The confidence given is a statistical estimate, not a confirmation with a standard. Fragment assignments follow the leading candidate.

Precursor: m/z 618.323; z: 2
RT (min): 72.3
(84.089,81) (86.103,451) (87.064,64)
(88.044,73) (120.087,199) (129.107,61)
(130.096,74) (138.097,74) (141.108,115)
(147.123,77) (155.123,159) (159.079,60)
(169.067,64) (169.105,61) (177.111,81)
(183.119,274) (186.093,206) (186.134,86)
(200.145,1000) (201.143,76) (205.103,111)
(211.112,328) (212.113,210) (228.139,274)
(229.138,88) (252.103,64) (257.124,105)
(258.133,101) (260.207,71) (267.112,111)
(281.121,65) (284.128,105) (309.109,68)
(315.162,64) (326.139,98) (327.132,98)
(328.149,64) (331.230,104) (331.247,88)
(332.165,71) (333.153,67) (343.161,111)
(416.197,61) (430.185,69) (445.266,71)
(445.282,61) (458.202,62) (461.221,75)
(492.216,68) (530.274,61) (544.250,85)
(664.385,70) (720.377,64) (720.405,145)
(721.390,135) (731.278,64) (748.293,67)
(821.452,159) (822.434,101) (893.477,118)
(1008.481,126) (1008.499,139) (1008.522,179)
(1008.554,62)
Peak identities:
- 331.230: y3
- 445.282: y4
- 720.405: y7
- 821.452: y8
- 228.139: b2
- 343.161: b3
- 211.112: b2-NH3
- 326.139: b3-NH3
- 200.145: a2
- 315.162: a3
- 257.124: ANA internal
- 333.153: FAN internal
- 229.138: b2 iso1
Putative peptide: NLDATGFANALK isolated at M+1
P(correct): 85%
Next best: none close
PTMs: none | Chemical formula: C54H87N15O18 | Calculated mass: 1233.6354 Da | Intensity explained: 33% | Bonds covered: 6 of 11

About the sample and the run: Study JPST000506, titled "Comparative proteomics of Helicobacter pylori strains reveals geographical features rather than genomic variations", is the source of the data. Experimental condition: organism: Helicobacter pylori. The enzyme used for digestion was trypsin.